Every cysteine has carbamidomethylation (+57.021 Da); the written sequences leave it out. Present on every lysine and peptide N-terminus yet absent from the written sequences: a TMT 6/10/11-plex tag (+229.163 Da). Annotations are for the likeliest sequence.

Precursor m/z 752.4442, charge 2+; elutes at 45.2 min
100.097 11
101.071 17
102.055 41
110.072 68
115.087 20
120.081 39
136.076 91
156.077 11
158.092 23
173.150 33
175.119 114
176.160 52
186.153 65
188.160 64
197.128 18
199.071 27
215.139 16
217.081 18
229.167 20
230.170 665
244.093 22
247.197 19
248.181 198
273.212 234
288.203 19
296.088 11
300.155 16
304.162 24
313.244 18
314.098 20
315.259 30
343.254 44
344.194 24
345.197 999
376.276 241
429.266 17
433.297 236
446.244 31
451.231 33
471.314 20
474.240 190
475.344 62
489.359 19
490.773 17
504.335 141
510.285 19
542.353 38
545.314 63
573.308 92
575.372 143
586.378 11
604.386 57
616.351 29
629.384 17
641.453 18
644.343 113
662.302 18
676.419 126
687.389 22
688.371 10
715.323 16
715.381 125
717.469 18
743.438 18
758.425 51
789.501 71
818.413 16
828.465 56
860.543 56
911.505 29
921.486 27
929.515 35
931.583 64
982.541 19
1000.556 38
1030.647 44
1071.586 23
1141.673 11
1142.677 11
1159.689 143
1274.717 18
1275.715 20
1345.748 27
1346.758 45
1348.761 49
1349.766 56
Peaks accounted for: {"y(1) +K": 376.276, "y(2) +G": 433.297, "y(3) +A": 504.335, "y(4) +A": 575.372, "y(5) +T": 676.419, "y(6) +L": 789.501, "y(7) +A": 860.543, "y(8) +A": 931.583, "y(9) +V": 1030.647, "y(10) +E": 1159.689, "b(1) +N[Deamidated]": 345.197, "b(2) +E": 474.240, "b(3) +V": 573.308, "b(4) +A": 644.343, "b(5) +A": 715.381, "b(6) +L": 828.465, "b(7) +T": 929.515, "b(8) +A": 1000.556, "b(9) +A": 1071.586, "y(10)-H2O": 1141.673, "b(7)-H2O": 911.505, "b(8)-H2O": 982.541, "a(2)": 446.244, "a(3)": 545.314, "a(4)": 616.351, "a(5)": 687.389, "precursor-H2O^2": 743.438, "int LT-H2O": 197.128, "int LT": 215.139, "int EVA": 300.155, "imm E": 102.055, "cleaved tag": 230.170, "y(10)-H2O isotope": 1142.677}
Assignment: N[Deamidated]EVAALTAAGK [99%]
Monoisotopic mass: 1502.8710 Da
Explained intensity: 66%

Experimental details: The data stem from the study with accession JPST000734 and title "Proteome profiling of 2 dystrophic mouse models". Biological source: Mus musculus. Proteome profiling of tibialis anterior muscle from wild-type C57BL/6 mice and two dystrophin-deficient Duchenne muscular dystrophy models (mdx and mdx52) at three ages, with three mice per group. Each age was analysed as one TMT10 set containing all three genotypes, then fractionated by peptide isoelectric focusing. The sample: strain: C57BL/6 background; material: tibialis anterior muscle; health: mixed: healthy and Duchenne muscular dystrophy models; time: 80 weeks of age; multiplexed genotypes: wild type, mdx, mdx52 (3 mice each); fraction: IEF fraction 21. Proteolysis was carried out with trypsin. Acquisition details: instrument Q Exactive, fragmentation HCD.